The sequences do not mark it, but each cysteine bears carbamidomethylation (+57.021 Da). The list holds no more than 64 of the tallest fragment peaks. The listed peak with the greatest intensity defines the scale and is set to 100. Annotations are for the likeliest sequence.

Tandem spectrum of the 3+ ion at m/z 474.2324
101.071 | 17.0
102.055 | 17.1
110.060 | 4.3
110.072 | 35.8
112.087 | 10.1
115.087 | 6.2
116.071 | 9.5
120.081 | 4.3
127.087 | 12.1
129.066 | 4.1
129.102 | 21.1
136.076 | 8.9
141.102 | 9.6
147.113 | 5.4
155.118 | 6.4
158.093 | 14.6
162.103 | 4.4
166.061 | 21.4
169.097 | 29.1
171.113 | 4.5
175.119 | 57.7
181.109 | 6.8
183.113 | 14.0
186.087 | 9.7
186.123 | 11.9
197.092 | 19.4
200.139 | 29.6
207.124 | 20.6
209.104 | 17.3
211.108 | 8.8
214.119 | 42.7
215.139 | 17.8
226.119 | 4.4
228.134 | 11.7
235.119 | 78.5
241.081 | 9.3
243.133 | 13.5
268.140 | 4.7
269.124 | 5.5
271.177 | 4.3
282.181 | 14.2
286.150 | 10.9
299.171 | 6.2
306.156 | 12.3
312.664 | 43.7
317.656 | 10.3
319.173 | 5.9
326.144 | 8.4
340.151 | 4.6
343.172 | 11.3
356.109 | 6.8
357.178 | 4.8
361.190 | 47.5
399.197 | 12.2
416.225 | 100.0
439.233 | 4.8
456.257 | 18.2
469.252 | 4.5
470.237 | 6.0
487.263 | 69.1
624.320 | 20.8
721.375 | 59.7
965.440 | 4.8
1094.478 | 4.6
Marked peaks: [(175.119, "y1 +R"), (319.173, "y3 +GS"), (416.225, "y4 +P"), (487.263, "y5 +A"), (624.320, "y6 +H"), (312.664, "y6^2"), (721.375, "y7 +P"), (361.190, "y7^2"), (965.440, "y9 +ED"), (1094.478, "y10 +E"), (214.119, "b2 +VN"), (158.093, "y1-NH3"), (399.197, "y4-NH3"), (469.252, "y5-H2O"), (470.237, "y5-NH3"), (197.092, "b2-NH3"), (186.123, "a2"), (141.102, "AP-CO internal"), (169.097, "AP internal"), (181.109, "HA-CO internal"), (200.139, "NL-CO internal"), (207.124, "PH-CO internal"), (209.104, "HA internal"), (215.139, "LE-CO internal"), (226.119, "APG internal"), (228.134, "NL internal"), (235.119, "PH internal"), (243.133, "LE internal"), (306.156, "PHA internal"), (357.178, "NLE internal"), (102.055, "immonium E"), (110.072, "immonium H"), (112.087, "immonium R-NH3")]
Candidate peptides:
#1 VNLEEDPHAPGSR [near certain]
Matched intensity: 75%
Bonds covered: 9 of 12
Neutral mass: 1419.675 Da
Stretches of unproven order: V1-N2, E5-D6, G11-S12

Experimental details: Protein digestion was performed with trypsin. Peptide fragmentation: HCD.